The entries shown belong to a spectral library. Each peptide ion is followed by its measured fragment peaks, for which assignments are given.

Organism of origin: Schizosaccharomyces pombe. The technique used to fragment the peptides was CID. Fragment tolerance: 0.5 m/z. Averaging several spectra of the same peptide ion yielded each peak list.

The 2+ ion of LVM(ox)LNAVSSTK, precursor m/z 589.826
185.20 8 a2
213.20 9 b2
335.30 14 y3
360.10 20 b3
422.30 45 y4
423.30 6 y4 M+1
445.40 5 a4
451.80 8
473.30 12 b4
474.50 12
475.40 11
483.90 71 y9^2
521.40 22 y5
533.30 11 y10^2
535.50 7
536.80 7
538.30 6
542.20 6
544.30 5
545.30 10
547.30 8
549.50 6
554.00 19
554.80 8
557.70 15
558.60 15
559.50 6
562.60 10
563.30 100
564.50 5
568.00 13
568.80 15
570.30 6 b5-NH3
571.50 49
572.40 29
573.10 15
574.00 24
574.70 6
576.80 7
577.70 19
580.20 61
581.00 47
641.30 10 b6-NH3
650.30 5
658.30 11 b6
706.30 47 y7
707.40 7 y7 M+1
708.90 57
709.80 9
720.40 5
727.20 12
728.20 5
740.40 21 b7-NH3
741.30 7 b7-NH3 M+1
745.40 6
757.40 21 b7
819.50 44 y8
820.50 8 y8 M+1
827.50 11 b8-NH3
844.20 5
902.40 6
949.70 6
966.40 100 y9
967.50 24 y9 M+1
Match probability: 0.99

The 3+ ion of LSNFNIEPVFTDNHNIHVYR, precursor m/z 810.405
434.30 3
489.20 2
524.40 2
526.80 4
527.60 3
531.20 3
543.20 3
559.10 7
560.30 4
574.30 3 y4
575.30 5
576.40 3
635.00 5 y10^2
644.20 3
655.30 5
671.60 6
672.40 11 b6-NH3
673.30 3 b6-NH3 M+1
688.90 5
689.50 10 b6 or b12^2
708.40 9 y11^2
728.80 4
738.10 3
744.10 10 y18^3
758.10 7 y12^2
769.20 3
773.40 5
774.50 6
775.20 5
780.10 3
781.00 3
784.00 4
785.20 3
789.00 7
792.60 10
795.30 4
797.50 8
798.50 22
799.10 13
801.50 14 y6
853.20 6
862.20 73 y14-H2O^2
863.10 6
871.20 71 y14^2
871.90 7
927.40 33 y15^2
928.30 33
968.50 3
976.30 6
979.90 3
984.70 100 y16^2
985.50 23
1028.90 3
1049.30 5
1052.50 7 y8
1053.80 3
1058.20 35 y17^2
1115.20 21 y18^2
1116.10 10
1127.50 4
1145.50 4
1155.50 6
1164.10 14
1165.30 3
Match probability: 0.98

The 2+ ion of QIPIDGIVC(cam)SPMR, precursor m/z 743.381
242.00 4 b2
325.10 4
327.20 6
356.10 8
387.50 4
402.20 7
403.40 4
409.40 8
410.10 23
411.00 5
427.20 12
437.50 7
438.00 24
439.10 5
455.10 23
456.20 4
484.40 10
490.20 11 y4
491.20 6
496.10 4
506.10 4
507.10 4
515.00 24
522.50 4
523.30 22
524.20 5
540.50 5
549.30 11 b5-H2O
550.20 5
551.20 15
552.20 4
568.30 13
569.30 4
577.10 6
578.10 6
595.20 5
597.30 4
607.20 10 b6-NH3
611.30 4
613.70 5
614.60 4
622.80 42 y11^2
624.40 4 b6
625.40 4
635.50 4
650.30 13 y5
664.70 4
682.60 6
700.40 5
707.50 9
708.30 11
719.40 4 b7-H2O
719.90 8
724.30 42
725.40 100
726.40 29
727.30 4
733.20 5
734.30 8 precursor-H2O^2
819.00 7
919.40 21 y8
993.40 8
1034.40 5 y9
1244.40 44 y11
Match probability: 0.99

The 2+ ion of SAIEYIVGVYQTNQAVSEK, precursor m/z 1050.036
363.20 42 y3
546.40 10 b5-H2O
643.80 8
661.60 14 y6
677.60 15 b6
775.60 20 y7
776.50 33 b7
833.40 19 b8
876.30 36 y8
914.40 23 b9-H2O or y16^2
915.40 6
932.60 91 b9
933.40 22 b9 M+1
987.30 15
1004.50 26 y9
1033.10 28
1095.40 24 b10
1096.30 7 b10 M+1
1149.60 23 y10-H2O
1167.60 100 y10
1168.60 41 y10 M+1
1223.10 13
1248.00 6
1266.60 18 y11
1288.60 9
1306.80 15 b12-H2O or y12-NH3
1307.50 10 b12-NH3
1323.80 62 y12
1324.60 42
1422.40 17
1567.00 19 b14
1568.00 19 b14 M+1
1637.50 22
1719.10 25
1719.80 16 b16-NH3
1736.80 92 b16
1737.30 73
1824.90 8
1952.80 15 b18
Match probability: 0.99

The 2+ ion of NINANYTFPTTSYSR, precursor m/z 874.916
413.20 3 b4
425.40 3 y3
510.30 3 b5-NH3
512.40 7 y4
613.40 3 y5
656.30 4
673.40 7 b6-NH3
676.40 2
690.40 10 b6
693.20 4
743.70 2
752.60 6
756.50 4
757.40 4
761.40 8 y13^2
773.50 3 b7-H2O
774.40 10 b7-NH3
775.40 3 b7-NH3 M+1
791.50 7 b7
792.50 3 b7 M+1
793.50 3 y7-H2O
811.40 100 y7
812.50 18 y7 M+1
813.40 7
814.00 4
822.50 62
823.50 3
834.20 3
839.40 6
840.20 8
842.50 3
844.40 2
848.10 5
853.60 3
856.90 14
857.40 19
858.40 4
860.30 3
862.60 4
865.80 6
866.70 3
886.40 3
887.40 4
903.30 10
904.40 12
905.30 3
920.40 9 b8-H2O
921.40 25 b8-NH3
922.40 5 b8-NH3 M+1
938.40 20 b8
939.40 4 b8 M+1
958.40 36 y8
959.50 9 y8 M+1
1059.50 33 y9
1060.60 9 y9 M+1
1219.60 2 b11-H2O
1222.60 13 y10
1223.60 5 y10 M+1
1336.50 10 y11
1337.60 4 y11 M+1
1407.60 6 y12
1408.50 2 y12 M+1
1521.60 6 y13
1522.70 3 y13 M+1
Match probability: 0.99

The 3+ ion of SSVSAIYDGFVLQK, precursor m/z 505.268
242.10 17
279.10 16
281.20 29
282.10 16
283.10 44
334.30 100
346.40 15
388.40 20 y3
403.80 22
404.80 15
412.00 16
414.20 15 b5-H2O
416.90 22
418.10 13
431.10 14
432.40 17
441.40 21
456.20 16
461.50 17
468.50 16
469.70 28
473.90 14
476.60 36
478.50 27
480.40 16
482.80 14
483.70 22
484.50 26
485.50 44 y8^2
486.70 19
487.30 94 y4
488.30 19 y4 M+1
489.10 22
490.40 22
491.30 21
493.60 64
494.50 29
495.60 75
496.50 62
497.30 15
498.90 13
527.30 49 b6-H2O
545.40 59 b6
563.70 16
572.90 19
576.90 14
585.70 14
596.60 19
598.20 12
605.80 15
611.40 20
615.90 12
617.70 14
620.50 30 b12^2
634.40 25 y5
643.80 23
661.40 20
670.40 39 y12^2
682.90 17
690.30 15
691.40 29 y6
805.30 15
806.50 16 y7
823.40 25 b8
Match probability: 0.99